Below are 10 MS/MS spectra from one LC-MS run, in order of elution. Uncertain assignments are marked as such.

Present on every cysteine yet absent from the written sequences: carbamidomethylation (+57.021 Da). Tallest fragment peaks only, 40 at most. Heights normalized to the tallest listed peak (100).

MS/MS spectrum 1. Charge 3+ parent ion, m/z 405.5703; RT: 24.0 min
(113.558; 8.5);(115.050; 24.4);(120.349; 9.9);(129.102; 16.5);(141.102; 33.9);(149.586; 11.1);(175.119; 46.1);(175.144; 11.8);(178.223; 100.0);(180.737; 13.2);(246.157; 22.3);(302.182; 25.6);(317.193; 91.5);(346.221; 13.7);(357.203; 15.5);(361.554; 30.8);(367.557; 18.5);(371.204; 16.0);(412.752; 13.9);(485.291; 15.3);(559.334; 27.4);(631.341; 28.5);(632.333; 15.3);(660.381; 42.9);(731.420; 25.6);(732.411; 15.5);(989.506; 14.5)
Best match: K(gg)QLATK(gg)AAR, strong
Chemical formula: C50H91N19O16 | Precursor mass error: -0.0 ppm | Precursor neutral mass: 1213.689 Da | Order taken from the database: K1-Q2
Fragment assignments: {"175.12": "y1", "246.16": "y2", "317.19": "y3", "357.20": "y6-H2O(2+)", "371.20": "b2", "559.33": "y4", "660.38": "y5", "731.42": "y6"}

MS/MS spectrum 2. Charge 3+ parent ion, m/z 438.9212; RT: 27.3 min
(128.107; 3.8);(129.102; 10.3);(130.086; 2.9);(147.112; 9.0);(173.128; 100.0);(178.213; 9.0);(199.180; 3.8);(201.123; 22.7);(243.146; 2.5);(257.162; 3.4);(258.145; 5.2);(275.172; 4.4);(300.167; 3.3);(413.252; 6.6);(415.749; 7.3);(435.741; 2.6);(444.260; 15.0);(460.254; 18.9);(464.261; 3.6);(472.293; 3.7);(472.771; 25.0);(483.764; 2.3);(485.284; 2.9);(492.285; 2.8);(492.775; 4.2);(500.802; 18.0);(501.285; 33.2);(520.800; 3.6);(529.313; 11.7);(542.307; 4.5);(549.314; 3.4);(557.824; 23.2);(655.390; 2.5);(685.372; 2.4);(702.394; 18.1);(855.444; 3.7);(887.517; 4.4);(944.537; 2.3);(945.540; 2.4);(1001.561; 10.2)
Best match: SLIGK(gg)K(gg)GQQK, strong
Chemical formula: C55H99N19O18 | Precursor mass error: +0.2 ppm | Precursor neutral mass: 1313.742 Da | Order taken from the database: S1-L2, G7-Q8
Fragment assignments: {"129.10": "y1-H2O", "130.09": "y1-NH3", "147.11": "y1", "173.13": "a2", "201.12": "b2", "257.16": "y2-H2O", "258.15": "y2-NH3", "275.17": "y2", "300.17": "internal GK(gg)", "413.25": "internal IGK(gg)", "460.25": "y4", "464.26": "y6-NH3(2+)", "472.77": "y6(2+)", "485.28": "internal K(gg)K(gg)", "492.78": "y7-NH3(2+)", "501.29": "y7(2+)", "520.80": "b8(2+)", "542.31": "internal GK(gg)K(gg)", "549.31": "y8-NH3(2+)", "557.82": "y8(2+)", "655.39": "internal IGK(gg)K(gg)", "685.37": "y5-NH3", "702.39": "y5", "944.54": "y6", "945.54": "y6 iso1", "1001.56": "y7"}

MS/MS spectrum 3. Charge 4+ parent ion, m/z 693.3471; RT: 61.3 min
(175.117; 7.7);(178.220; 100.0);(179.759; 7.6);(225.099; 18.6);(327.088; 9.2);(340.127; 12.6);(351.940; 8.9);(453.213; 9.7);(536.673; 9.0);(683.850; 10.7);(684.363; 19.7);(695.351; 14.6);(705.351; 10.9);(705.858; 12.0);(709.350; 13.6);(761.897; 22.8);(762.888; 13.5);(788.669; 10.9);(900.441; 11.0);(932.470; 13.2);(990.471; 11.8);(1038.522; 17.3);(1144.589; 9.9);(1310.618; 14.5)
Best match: SHDLK(gg)PN(deam)GGNILVTEENKEEYIR, strong
Chemical formula: C118H188N34O43 | Precursor mass error: +0.8 ppm | Precursor neutral mass: 2769.359 Da | Order taken from the database: S1-H2, P6-N7, G8-I11, T14-K18, E19-I22
Fragment assignments: {"175.12": "y1", "225.10": "b2", "340.13": "b3", "453.21": "b4", "695.35": "b5", "705.35": "y11(2+)", "705.86": "y11(2+) iso1", "709.35": "y5", "761.90": "y12(2+)", "932.47": "y16(2+)", "1038.52": "y18(2+)", "1310.62": "y10"}

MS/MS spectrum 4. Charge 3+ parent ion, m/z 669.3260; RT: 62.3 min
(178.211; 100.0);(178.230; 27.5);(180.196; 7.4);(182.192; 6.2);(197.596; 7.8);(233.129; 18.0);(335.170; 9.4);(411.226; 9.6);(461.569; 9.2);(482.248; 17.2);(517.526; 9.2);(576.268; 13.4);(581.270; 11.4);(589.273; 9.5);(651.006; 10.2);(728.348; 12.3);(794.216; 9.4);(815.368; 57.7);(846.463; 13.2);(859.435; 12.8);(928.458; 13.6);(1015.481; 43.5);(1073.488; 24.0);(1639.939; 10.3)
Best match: K(gg)FN(deam)GDSKVSISFENYR, strong
Chemical formula: C88H132N24O30 | Precursor mass error: +1.0 ppm | Precursor neutral mass: 2004.956 Da | Order taken from the database: K1-V8, E13-R16
Fragment assignments: {"581.27": "y4", "728.35": "y5", "815.37": "y6", "928.46": "y7", "1015.48": "y8"}

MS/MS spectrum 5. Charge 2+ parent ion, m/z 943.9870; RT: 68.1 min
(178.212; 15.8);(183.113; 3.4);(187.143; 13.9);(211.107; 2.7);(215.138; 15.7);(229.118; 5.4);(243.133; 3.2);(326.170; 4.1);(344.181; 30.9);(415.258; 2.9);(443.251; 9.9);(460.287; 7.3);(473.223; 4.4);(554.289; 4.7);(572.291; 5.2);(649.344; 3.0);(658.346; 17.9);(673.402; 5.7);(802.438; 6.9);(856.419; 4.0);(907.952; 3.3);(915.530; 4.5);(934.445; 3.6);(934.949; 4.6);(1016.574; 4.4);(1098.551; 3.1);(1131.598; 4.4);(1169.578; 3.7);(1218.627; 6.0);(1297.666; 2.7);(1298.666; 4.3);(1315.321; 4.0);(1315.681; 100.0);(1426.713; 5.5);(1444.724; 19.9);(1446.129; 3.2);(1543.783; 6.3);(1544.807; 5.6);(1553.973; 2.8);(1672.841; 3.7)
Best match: TLEVEPSDTIENVK(gg)AK, very strong
Chemical formula: C80H135N21O31 | Precursor mass error: -2.0 ppm | Precursor neutral mass: 1885.959 Da | Order taken from the database: T1-L2, N12-V13, K14-K16
Fragment assignments: {"187.14": "a2", "211.11": "internal EV-H2O", "215.14": "b2", "229.12": "internal EV", "243.13": "internal LE", "326.17": "b3-H2O", "344.18": "b3", "443.25": "b4", "460.29": "y3", "572.29": "b5", "649.34": "y11-H2O(2+)", "658.35": "y11(2+)", "673.40": "y5", "802.44": "y6", "915.53": "y7", "1016.57": "y8", "1131.60": "y9", "1218.63": "y10", "1297.67": "y11-H2O", "1298.67": "y11-NH3", "1315.68": "y11", "1426.71": "y12-H2O", "1444.72": "y12", "1543.78": "y13", "1672.84": "y14"}

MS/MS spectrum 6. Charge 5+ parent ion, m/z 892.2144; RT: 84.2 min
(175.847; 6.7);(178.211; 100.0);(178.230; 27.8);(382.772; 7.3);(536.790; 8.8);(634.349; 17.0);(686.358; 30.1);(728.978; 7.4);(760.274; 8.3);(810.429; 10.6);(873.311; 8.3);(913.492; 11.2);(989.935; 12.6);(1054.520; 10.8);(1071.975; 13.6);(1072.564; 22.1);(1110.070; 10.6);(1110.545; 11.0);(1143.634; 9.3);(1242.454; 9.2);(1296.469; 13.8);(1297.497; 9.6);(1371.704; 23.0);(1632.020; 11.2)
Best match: AFDEDEDDPYVPMRPGVATPLVSSSDYMPMAPQNVSASK(gg)K as its M+1 isotope, weak
Precursor neutral mass: 4456.036 Da (M+1 peak)
Fragment assignments: {"536.79": "y9(2+)", "634.35": "y5", "686.36": "y12(2+)", "1072.56": "y9", "1143.63": "y10", "1296.47": "b11", "1371.70": "y12"}

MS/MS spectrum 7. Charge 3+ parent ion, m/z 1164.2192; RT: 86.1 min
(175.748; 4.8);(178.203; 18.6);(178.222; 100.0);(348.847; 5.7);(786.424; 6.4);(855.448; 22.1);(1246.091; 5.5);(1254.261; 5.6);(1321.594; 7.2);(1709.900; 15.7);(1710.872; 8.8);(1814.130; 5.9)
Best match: VEMGTSSQNDVDMSWIPQETLNQINK(gg)ASPR as its M+1 isotope, weak
Precursor neutral mass: 3489.636 Da (M+1 peak)
Fragment assignments: {"786.42": "y6", "855.45": "y14(2+)", "1709.90": "y14"}

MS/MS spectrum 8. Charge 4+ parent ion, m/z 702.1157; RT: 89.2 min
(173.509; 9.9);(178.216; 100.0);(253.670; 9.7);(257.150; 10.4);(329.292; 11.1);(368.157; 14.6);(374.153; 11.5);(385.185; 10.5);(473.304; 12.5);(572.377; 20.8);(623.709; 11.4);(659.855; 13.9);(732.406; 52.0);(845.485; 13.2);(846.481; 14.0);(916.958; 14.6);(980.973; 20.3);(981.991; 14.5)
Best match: GYFLTK(gg)IFHPNVGAN(deam)GEICVNVLK, moderate; else GYFLTK(gg)IFHPN(deam)VGANGEICVNVLK, very weak
Precursor neutral mass: 2804.434 Da
Fragment assignments (top candidate): {"368.16": "b3", "473.30": "y4", "572.38": "y5", "732.41": "y6", "845.49": "y7", "846.48": "y7 iso1", "980.97": "b17(2+)"}

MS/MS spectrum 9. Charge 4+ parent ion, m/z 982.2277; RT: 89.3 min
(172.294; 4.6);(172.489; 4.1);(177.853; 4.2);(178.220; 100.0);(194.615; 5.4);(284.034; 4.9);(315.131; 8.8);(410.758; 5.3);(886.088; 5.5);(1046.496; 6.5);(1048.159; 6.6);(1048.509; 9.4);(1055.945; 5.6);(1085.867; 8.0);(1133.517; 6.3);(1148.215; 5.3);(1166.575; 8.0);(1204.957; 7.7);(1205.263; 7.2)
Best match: DAQIGWIQTVEDLHERVPEK(gg)ADFSPFGNSQGPSR as its M+1 isotope, weak
Precursor neutral mass: 3924.882 Da (M+1 peak)
Fragment assignments: {"315.13": "b3", "1046.50": "y10", "1133.52": "y11", "1166.58": "y30(3+)"}

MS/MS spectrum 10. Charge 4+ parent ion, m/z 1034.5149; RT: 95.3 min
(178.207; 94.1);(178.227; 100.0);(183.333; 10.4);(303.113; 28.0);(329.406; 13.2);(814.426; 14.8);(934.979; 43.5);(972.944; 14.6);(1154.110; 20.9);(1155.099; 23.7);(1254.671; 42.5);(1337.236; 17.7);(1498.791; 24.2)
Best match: AACLPPGDHNALYVNSFPLLDPSDAPFPSLDSPGK(gg)AIR as its M+1 isotope, weak
Precursor neutral mass: 4134.030 Da (M+1 peak)
Fragment assignments: {"303.11": "b3", "934.98": "y17(2+)", "1154.11": "y21(2+)", "1254.67": "y11", "1498.79": "y13"}

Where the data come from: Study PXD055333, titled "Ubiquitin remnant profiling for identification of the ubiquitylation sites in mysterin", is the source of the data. Species of origin: Homo sapiens. The sample: strain: HEK293T; material: cells; genotype: mysterin wild type overexpression; extract: K-ε-GG ubiquitin remnant peptide enrichment. Protease used: trypsin. Recorded with HCD fragmentation (instrument: Orbitrap Fusion Lumos).